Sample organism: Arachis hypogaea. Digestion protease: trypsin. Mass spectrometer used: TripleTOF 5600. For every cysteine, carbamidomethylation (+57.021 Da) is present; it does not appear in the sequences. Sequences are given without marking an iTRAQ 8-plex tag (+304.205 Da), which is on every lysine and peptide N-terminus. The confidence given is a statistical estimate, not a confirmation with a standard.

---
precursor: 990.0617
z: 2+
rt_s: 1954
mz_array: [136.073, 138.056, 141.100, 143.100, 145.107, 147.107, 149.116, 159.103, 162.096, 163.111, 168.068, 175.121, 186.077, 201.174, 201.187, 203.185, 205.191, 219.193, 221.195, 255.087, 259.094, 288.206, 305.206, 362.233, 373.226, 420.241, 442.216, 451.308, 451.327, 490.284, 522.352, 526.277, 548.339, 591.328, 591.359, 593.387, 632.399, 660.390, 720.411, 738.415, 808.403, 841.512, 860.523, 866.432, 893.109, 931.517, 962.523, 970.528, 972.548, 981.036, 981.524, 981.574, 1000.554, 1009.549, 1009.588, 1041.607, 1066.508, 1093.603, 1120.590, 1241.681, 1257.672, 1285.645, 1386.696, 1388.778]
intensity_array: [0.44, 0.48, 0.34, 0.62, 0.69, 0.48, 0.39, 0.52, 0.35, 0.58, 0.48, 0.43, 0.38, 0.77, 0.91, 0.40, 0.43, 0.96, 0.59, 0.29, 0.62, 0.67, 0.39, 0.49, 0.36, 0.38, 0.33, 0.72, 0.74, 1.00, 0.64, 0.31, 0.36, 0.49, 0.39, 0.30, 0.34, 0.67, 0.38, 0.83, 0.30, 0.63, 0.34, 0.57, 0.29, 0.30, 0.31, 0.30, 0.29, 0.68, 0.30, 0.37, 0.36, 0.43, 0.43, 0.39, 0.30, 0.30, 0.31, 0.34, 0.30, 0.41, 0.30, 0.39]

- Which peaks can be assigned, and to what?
  * 451.308 = y1+ +K
* 522.352 = y2+ +A
* 593.387 = y3+ +A
* 841.512 = y5+ +FT
* 970.528 = y6+ +E
* 1041.607 = y7+ +A
* 1241.681 = y9+ +SL
* 1388.778 = y10+ +F
* 362.233 = b1+ +G
* 490.284 = b2+ +Q
* 591.328 = b3+ +T
* 738.415 = b4+ +F
* 1009.549 = b7+ +SLA
* 1285.645 = b9+ +EF
* 1386.696 = b10+ +T
* 720.411 = b4-H2O+
* 808.403 = b5-NH3+
* 1120.590 = b8-H2O+
* 1257.672 = a9+
* 981.036 = parent-H2O++
* 981.524 = parent-NH3++

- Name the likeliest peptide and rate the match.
  GQTFSLAEFTAAK - 99%